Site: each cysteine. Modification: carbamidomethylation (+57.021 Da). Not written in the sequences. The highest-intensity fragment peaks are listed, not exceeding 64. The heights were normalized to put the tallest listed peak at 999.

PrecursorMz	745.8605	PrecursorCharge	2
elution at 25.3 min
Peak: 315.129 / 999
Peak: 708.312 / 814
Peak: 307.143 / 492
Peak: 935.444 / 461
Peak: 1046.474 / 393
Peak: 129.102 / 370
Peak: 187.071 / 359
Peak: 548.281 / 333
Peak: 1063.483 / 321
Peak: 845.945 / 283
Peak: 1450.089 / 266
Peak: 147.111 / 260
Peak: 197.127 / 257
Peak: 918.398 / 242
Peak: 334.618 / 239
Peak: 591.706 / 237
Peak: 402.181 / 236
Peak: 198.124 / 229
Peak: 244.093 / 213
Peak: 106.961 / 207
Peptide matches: {"ADQIQNICLQCK": "99%"}
Modified residues: only the fixed ones
Formula: C60H103N19O21S2
Calculated monoisotopic mass: 1489.7017 Da
Mass error: +3.2 ppm
Explained intensity: 76%
Protein: Putative iron-sulfur cluster-binding protein (HMP0721_2473, E6MKD7)
Protein's organism: Pseudoramibacter alactolyticus
Fragment ions:
Peak: 315.129 / 999 (b3)
Peak: 708.312 / 814 (y5)
Peak: 307.143 / 492 (y2)
Peak: 935.444 / 461 (y7)
Peak: 1046.474 / 393 (y8-NH3)
Peak: 129.102 / 370 (y1-H2O)
Peak: 187.071 / 359 (b2)
Peak: 548.281 / 333 (y4)
Peak: 1063.483 / 321 (y8)
Peak: 845.945 / 283 (n/a)
Peak: 1450.089 / 266 (n/a)
Peak: 147.111 / 260 (y1)
Peak: 197.127 / 257 (n/a)
Peak: 918.398 / 242 (y7-NH3)
Peak: 334.618 / 239 (n/a)
Peak: 591.706 / 237 (n/a)
Peak: 402.181 / 236 (internal CLQ)
Peak: 198.124 / 229 (n/a)
Peak: 244.093 / 213 (internal DQ)
Peak: 106.961 / 207 (n/a)

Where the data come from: Organisms in this study: Anaerostipes caccae and Pseudoramibacter alactolyticus. Recorded for this sample: material: cells; time: mid-exponential phase. Digested with trypsin. Spectra were recorded on Q Exactive using HCD fragmentation.